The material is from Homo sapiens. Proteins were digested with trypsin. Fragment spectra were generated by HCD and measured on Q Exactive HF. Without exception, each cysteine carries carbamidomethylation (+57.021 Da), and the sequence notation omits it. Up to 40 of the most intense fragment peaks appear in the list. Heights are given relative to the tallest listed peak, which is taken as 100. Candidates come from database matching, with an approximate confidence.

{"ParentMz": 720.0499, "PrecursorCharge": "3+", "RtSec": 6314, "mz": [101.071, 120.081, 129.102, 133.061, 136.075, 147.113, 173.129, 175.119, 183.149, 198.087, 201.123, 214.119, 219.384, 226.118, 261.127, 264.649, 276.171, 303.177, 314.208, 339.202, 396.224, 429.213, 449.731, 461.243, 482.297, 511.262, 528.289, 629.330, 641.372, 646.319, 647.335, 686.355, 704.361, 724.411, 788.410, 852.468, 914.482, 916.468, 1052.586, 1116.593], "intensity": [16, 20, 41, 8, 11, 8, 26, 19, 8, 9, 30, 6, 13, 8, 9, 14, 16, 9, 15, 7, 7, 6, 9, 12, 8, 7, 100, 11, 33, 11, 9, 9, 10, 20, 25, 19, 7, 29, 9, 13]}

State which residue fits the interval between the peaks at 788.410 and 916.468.
For a gap of 128.058, the match is glutamine (Q), with residue mass 128.059.

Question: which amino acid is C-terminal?
R, that is, arginine.

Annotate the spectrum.
175.119 is y1, 303.177 is y2, 528.289 is y4, 264.649 is y4++, 641.372 is y5, 788.410 is y6, 916.468 is y7, 1116.593 is y9, 201.123 is b2, 314.208 is b3, 461.243 is b4, 704.361 is b7, 511.262 is y4-NH3, 724.411 is y6-CH4SO, 852.468 is y7-CH4SO, 1052.586 is y9-CH4SO, 629.330 is b6-H2O, 686.355 is b7-H2O, 173.129 is a2, 226.118 is int. PQ, 261.127 is int. LM[Oxidation], 339.202 is int. PIQ, 396.224 is int. GPIQ, 101.071 is Imm-Q

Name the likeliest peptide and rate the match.
SLLM[Oxidation]SVGPIQSLQM[Oxidation]LPQQR
Estimated confidence: 99%

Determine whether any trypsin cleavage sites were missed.
Missed cleavages: none.

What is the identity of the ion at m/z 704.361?
For m/z 704.361, the assignment is b7: the first 7 residues (SLLMSVG), charge 1+.

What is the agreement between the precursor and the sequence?
Theoretical m/z = 720.0501, thus error = -0.3 ppm.